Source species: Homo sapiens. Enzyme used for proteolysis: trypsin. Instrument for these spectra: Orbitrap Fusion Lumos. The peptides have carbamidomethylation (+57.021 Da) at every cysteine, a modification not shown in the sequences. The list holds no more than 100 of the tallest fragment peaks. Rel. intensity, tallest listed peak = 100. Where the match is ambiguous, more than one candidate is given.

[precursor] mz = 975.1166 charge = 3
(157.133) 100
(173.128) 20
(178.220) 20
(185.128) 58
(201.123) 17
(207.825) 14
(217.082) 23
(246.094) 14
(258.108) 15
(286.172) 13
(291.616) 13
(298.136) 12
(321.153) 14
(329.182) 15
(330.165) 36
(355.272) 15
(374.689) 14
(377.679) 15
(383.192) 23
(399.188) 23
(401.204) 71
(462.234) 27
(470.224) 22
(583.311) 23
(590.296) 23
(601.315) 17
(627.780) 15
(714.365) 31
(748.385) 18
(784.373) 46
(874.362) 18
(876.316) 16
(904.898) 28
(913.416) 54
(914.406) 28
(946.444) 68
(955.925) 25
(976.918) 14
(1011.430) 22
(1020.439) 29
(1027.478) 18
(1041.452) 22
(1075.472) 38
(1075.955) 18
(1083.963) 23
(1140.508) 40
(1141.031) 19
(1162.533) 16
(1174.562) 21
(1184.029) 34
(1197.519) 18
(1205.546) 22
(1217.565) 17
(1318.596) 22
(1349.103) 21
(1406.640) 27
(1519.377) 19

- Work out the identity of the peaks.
  157.133,a(2)
401.204,b(4)
185.128,b(2)
913.416,y(7)
784.373,y(6)
330.165,internal-ITD
462.234,y(3)
590.296,y(4)
583.311,b(6)-H2O
383.192,b(4)-H2O
1041.452,y(17)++
1205.546,y(20)++
1318.596,y(10)
874.362,y(14)-NH3++
601.315,b(6)
1217.565,y(9)
329.182,internal-SLQ
976.918,y(16)++
286.172,b(3)

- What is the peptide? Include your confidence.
  AITDLSLQETSADEMTFR(cit)EGHQWEK
Posterior probability: 90%
Close rivals: none

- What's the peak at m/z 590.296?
  What appears at m/z 590.296 is y(4), namely the last 4 residues (QWEK), charge 1+.